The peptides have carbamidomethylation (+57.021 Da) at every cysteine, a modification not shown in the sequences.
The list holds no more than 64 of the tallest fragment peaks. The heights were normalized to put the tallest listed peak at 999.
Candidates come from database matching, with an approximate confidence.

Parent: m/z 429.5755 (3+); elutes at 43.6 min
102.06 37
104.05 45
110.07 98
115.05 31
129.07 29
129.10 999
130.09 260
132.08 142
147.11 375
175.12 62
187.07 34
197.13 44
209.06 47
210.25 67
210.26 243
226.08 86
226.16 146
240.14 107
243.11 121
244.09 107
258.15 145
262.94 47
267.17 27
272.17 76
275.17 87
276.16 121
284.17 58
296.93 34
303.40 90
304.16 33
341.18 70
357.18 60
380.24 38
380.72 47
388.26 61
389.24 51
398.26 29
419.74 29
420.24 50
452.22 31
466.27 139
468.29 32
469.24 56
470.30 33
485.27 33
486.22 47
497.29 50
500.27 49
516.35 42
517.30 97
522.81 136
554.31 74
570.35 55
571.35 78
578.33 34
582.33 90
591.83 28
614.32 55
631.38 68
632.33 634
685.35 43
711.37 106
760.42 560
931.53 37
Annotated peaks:
147.11  y1
275.17  y3
388.26  y4
516.35  y5
631.38  y6
380.24  y7^2
931.53  y9
466.27  y9^2
522.81  y10^2
243.11  b2
129.10  y1-H2O
130.09  y1-NH3
258.15  y3-NH3
578.33  y11-NH3^2
226.08  b2-NH3
Proposed peptide: NQIGDKDKLGAK
Confidence in the match: 99%
Formula: C54H95N17O19; Calculated monoisotopic mass: 1285.6990 Da; Error: +4.4 ppm; Intensity explained: 38%; Bond coverage: 8 of 11; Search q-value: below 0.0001

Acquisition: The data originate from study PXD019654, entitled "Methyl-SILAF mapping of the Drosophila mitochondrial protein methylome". Biological source: Drosophila melanogaster. Protease for the digest: trypsin. Fragmentation was carried out by HCD.